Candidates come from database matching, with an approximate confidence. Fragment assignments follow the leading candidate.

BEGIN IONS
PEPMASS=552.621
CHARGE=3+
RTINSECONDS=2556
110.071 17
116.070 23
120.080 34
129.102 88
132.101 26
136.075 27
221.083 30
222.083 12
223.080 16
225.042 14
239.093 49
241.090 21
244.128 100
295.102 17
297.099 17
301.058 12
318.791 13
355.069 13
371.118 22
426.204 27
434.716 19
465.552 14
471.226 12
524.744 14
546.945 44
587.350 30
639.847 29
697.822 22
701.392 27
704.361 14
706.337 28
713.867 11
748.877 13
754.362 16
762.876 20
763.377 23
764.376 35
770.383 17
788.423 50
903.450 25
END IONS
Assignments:
132.101,y1
587.350,y5
701.392,y6
788.423,y7
903.450,y8
764.376,y13(2+)
434.716,b7(2+)
706.337,b12(2+)
762.876,b13(2+)
426.204,b7-NH3(2+)
697.822,b12-NH3(2+)
754.362,b13-NH3(2+)
546.945,precursor-NH3(3+)
120.080,imm. F
136.075,imm. Y
763.377,b13(2+) isotope
Likeliest peptide: KGRFYTDSNGREIL
Probability: 0.99
Next best: none found
Modifications: none
Formula: C72H114N22O23
Calculated monoisotopic mass: 1654.8427 Da
Explained intensity: 44%
Bonds covered: 7 of 13
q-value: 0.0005
Stretches of unproven order: G2-T6, G10-E12

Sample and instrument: The sample was sourced from Homo sapiens. Recorded for this sample: material: tumor tissue; clinical group: clear cell renal cell carcinoma; extract: HLA class II peptides (Tü39 and L243 immunoprecipitation). No protease step here; the peptides were measured undigested. Data were collected with HCD fragmentation on LTQ Orbitrap.